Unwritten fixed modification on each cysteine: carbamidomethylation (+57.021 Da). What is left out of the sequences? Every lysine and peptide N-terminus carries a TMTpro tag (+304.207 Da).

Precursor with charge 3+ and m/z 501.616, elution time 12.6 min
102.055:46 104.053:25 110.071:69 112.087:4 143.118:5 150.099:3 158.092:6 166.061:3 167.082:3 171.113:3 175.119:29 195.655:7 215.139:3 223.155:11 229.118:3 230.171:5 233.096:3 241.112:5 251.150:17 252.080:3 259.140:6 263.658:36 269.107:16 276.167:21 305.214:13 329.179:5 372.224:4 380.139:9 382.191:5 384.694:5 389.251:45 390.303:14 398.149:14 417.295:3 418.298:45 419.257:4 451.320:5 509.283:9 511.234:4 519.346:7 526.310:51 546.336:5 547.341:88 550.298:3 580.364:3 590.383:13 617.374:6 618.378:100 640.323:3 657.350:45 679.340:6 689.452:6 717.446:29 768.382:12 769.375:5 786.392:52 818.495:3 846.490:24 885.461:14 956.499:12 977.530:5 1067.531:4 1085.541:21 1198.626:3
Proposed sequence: IEAVEMHLTR
Posterior probability: 0.99
Formula: C59[13C]7H112N16[15N]2O19S
Monoisotopic mass: 1501.8247 Da
Explained intensity: 93%
Backbone bonds with an ion: 9 of 9
Protein: General transcription factor 3C polypeptide 4 (Gtf3c4, Q8BMQ2)
Organism: Mus musculus
Marked peaks:
y1 175.119
y2 276.167
y3 389.251
y4 526.310
y4^2 263.658
y5 657.350
y5^2 329.179
y6 786.392
y7 885.461
y8 956.499
y9 1085.541
b1 418.298
b2 547.341
b3 618.378
b4 717.446
b5 846.490
b6 977.530
y1-NH3 158.092
y2-NH3 259.140
y3-NH3 372.224
y4-NH3 509.283
y5-NH3 640.323
y6-H2O 768.382
y6-H2O^2 384.694
y9-H2O 1067.531
a1 390.303
a2 519.346
a3 590.383
a4 689.452
a5 818.495
int AV-CO 143.118
int AV 171.113
int LT 215.139
int HL-CO 223.155
int VE 229.118
int MH-CO 241.112
int HL 251.150
int MH 269.107
int EMH-H2O 380.139
int MHL 382.191
int EMH 398.149
int EMHL 511.234
immonium E 102.055
immonium M 104.053
immonium H 110.071
immonium R-NH3 112.087
cleaved tag 305.214

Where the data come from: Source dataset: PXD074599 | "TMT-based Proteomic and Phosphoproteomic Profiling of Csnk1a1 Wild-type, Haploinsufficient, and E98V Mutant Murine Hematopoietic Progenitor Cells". The origin of the sample is Mus musculus. Experimental condition: material: hematopoietic progenitor cells; extract: total proteome; mixed genotypes: Csnk1a1 wild type, heterozygous floxed, haploinsufficient, E98V mutant; fraction: 28. Digest: trypsin. Tandem mass spectra were obtained on Orbitrap Exploris 480 by means of HCD fragmentation.